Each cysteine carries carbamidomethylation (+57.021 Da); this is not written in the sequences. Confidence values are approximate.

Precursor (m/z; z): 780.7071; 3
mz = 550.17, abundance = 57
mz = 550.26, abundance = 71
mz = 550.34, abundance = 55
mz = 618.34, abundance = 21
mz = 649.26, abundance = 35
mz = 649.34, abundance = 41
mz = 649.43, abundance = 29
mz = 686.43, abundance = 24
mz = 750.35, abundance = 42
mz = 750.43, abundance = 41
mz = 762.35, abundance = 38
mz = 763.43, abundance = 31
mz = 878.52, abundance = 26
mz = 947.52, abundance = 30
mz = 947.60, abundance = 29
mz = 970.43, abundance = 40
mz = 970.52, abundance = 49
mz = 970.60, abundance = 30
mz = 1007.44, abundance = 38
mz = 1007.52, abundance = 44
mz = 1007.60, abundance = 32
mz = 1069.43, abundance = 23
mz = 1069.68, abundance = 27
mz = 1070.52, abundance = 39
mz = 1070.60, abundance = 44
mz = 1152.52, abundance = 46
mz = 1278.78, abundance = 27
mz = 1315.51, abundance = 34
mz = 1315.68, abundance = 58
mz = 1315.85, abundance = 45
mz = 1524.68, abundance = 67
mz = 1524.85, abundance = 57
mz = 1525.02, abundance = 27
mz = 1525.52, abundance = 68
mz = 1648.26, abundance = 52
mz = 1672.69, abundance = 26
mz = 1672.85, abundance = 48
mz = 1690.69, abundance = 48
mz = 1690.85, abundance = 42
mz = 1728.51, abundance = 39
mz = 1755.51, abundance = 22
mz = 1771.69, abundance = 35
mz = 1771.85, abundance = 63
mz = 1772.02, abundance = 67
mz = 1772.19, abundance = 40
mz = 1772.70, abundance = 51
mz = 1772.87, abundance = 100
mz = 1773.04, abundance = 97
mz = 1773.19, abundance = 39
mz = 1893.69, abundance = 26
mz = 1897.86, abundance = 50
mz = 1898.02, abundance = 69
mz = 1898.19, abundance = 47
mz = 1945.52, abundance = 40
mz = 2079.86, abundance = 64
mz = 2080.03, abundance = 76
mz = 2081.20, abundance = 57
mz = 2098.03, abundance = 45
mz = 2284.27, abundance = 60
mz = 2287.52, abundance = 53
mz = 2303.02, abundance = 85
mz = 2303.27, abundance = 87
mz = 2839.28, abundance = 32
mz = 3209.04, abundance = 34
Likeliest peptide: IQEGNDLTVVTYGAQ[Deamidated]TVDCQK (uncertain)
Fragment annotation:
mz = 550.17, abundance = 57, ion = n/a
mz = 550.26, abundance = 71, ion = y4
mz = 550.34, abundance = 55, ion = n/a
mz = 618.34, abundance = 21, ion = n/a
mz = 649.26, abundance = 35, ion = n/a
mz = 649.34, abundance = 41, ion = y5
mz = 649.43, abundance = 29, ion = n/a
mz = 686.43, abundance = 24, ion = n/a
mz = 750.35, abundance = 42, ion = y6
mz = 750.43, abundance = 41, ion = n/a
mz = 762.35, abundance = 38, ion = n/a
mz = 763.43, abundance = 31, ion = n/a
mz = 878.52, abundance = 26, ion = n/a
mz = 947.52, abundance = 30, ion = n/a
mz = 947.60, abundance = 29, ion = n/a
mz = 970.43, abundance = 40, ion = n/a
mz = 970.52, abundance = 49, ion = b9
mz = 970.60, abundance = 30, ion = n/a
mz = 1007.44, abundance = 38, ion = n/a
mz = 1007.52, abundance = 44, ion = y9
mz = 1007.60, abundance = 32, ion = n/a
mz = 1069.43, abundance = 23, ion = n/a
mz = 1069.68, abundance = 27, ion = b10
mz = 1070.52, abundance = 39, ion = n/a
mz = 1070.60, abundance = 44, ion = n/a
mz = 1152.52, abundance = 46, ion = n/a
mz = 1278.78, abundance = 27, ion = n/a
mz = 1315.51, abundance = 34, ion = n/a
mz = 1315.68, abundance = 58, ion = n/a
mz = 1315.85, abundance = 45, ion = n/a
mz = 1524.68, abundance = 67, ion = n/a
mz = 1524.85, abundance = 57, ion = n/a
mz = 1525.02, abundance = 27, ion = n/a
mz = 1525.52, abundance = 68, ion = n/a
mz = 1648.26, abundance = 52, ion = n/a
mz = 1672.69, abundance = 26, ion = n/a
mz = 1672.85, abundance = 48, ion = n/a
mz = 1690.69, abundance = 48, ion = n/a
mz = 1690.85, abundance = 42, ion = n/a
mz = 1728.51, abundance = 39, ion = n/a
mz = 1755.51, abundance = 22, ion = n/a
mz = 1771.69, abundance = 35, ion = n/a
mz = 1771.85, abundance = 63, ion = n/a
mz = 1772.02, abundance = 67, ion = n/a
mz = 1772.19, abundance = 40, ion = n/a
mz = 1772.70, abundance = 51, ion = n/a
mz = 1772.87, abundance = 100, ion = n/a
mz = 1773.04, abundance = 97, ion = n/a
mz = 1773.19, abundance = 39, ion = n/a
mz = 1893.69, abundance = 26, ion = n/a
mz = 1897.86, abundance = 50, ion = n/a
mz = 1898.02, abundance = 69, ion = n/a
mz = 1898.19, abundance = 47, ion = n/a
mz = 1945.52, abundance = 40, ion = n/a
mz = 2079.86, abundance = 64, ion = n/a
mz = 2080.03, abundance = 76, ion = n/a
mz = 2081.20, abundance = 57, ion = n/a
mz = 2098.03, abundance = 45, ion = n/a
mz = 2284.27, abundance = 60, ion = n/a
mz = 2287.52, abundance = 53, ion = n/a
mz = 2303.02, abundance = 85, ion = n/a
mz = 2303.27, abundance = 87, ion = n/a
mz = 2839.28, abundance = 32, ion = n/a
mz = 3209.04, abundance = 34, ion = n/a

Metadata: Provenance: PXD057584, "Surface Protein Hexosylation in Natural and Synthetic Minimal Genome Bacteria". The study covers Mycoplasmoides genitalium G37 and Mycoplasma mycoides subsp. capri str. GM12. Sample conditions: strain: JCVI-Syn3A; material: membrane-enriched cell fraction; genotype: synthetic minimal genome; medium: SP4 medium with 3 mg/mL maltose; time: stationary phase; extract: trypsin/Lys-C digest, C18 cleanup. Proteolytic enzyme: trypsin. The data come from LTQ Orbitrap Velos Pro. Low-resolution MS/MS; allow 0.5 m/z on fragment masses.